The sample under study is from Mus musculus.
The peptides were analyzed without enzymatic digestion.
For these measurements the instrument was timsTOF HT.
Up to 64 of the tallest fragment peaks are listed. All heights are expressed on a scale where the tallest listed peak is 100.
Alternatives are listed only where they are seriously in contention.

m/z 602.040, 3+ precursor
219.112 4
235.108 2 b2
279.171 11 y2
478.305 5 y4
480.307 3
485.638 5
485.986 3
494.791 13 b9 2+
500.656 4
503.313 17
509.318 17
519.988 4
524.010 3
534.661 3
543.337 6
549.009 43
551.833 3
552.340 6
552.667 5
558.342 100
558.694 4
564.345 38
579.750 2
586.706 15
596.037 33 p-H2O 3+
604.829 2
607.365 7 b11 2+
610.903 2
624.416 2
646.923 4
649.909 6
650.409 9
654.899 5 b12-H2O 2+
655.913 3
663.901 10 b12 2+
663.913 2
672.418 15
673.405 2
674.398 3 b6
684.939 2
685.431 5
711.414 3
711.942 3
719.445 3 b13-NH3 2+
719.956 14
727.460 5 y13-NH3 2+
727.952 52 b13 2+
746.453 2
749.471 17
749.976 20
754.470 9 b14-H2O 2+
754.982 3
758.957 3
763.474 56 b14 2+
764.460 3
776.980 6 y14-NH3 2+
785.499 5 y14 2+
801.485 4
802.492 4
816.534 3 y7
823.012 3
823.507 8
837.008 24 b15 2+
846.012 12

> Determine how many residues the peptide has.
Number of residues: 16.

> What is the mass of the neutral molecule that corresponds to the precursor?
1803.098 Da, the result of (m/z minus 1.00728) times 3.

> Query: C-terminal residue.
Leucine or isoleucine, i.e. L/I.

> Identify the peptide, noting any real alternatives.
AYVARLSARPKIKAFL - secure, 99%